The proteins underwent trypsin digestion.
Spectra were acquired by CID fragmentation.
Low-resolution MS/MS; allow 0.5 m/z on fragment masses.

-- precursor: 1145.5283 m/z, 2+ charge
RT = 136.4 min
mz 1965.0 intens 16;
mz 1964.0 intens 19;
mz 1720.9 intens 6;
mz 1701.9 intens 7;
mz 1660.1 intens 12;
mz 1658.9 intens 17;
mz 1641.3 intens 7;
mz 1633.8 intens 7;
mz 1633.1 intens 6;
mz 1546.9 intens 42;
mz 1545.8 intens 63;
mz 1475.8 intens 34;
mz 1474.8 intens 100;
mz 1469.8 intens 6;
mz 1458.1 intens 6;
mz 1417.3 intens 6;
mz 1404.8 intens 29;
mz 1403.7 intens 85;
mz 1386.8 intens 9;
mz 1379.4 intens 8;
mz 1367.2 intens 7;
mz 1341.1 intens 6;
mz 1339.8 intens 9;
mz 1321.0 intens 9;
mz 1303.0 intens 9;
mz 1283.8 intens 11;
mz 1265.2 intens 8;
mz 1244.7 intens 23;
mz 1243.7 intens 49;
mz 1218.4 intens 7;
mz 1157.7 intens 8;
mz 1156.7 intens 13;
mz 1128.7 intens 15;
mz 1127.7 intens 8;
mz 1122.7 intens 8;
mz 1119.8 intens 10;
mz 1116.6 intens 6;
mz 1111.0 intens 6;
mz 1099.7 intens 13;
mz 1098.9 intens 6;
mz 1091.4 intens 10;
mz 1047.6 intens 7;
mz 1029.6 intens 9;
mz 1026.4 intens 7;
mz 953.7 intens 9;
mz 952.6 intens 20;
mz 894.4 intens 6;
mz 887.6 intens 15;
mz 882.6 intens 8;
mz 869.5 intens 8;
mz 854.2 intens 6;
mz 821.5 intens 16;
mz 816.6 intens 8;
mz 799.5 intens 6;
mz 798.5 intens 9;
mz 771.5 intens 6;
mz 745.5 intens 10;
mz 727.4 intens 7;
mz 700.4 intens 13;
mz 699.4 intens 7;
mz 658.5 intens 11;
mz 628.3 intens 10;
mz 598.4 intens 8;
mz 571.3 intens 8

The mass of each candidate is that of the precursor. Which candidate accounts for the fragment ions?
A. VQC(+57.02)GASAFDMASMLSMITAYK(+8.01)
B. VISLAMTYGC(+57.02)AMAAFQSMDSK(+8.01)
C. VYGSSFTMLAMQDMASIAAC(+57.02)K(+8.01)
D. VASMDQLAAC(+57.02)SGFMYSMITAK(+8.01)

Candidate D. The b and y ion matches total 3 for A, 0 for B, 3 for C and 19 for D.

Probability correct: 99%
Interpreted peaks: 1474.8: y13, 1403.7: y12, 1545.8: y14, 1243.7: y11, 1546.9: y14 isotope, 1475.8: y13 isotope, 1404.8: y12 isotope, 1244.7: y11 isotope, 952.6: y8, 1964.0: b18, 1658.9: y15, 821.5: y7, 1965.0: b18 isotope, 887.6: b9, 1156.7: y10, 1099.7: y9, 1660.1: y15 isotope, 658.5: y6, 745.5: b7, 1386.8: y12-NH3, 798.5: b8-H2O, 1029.6: b10-H2O, 953.7: y8 isotope, 869.5: b9-H2O, 816.6: b8, 1157.7: y10 isotope, 1047.6: b10, 1701.9: b16-H2O, 727.4: b7-H2O, 1469.8: b14, 1116.6: b11-H2O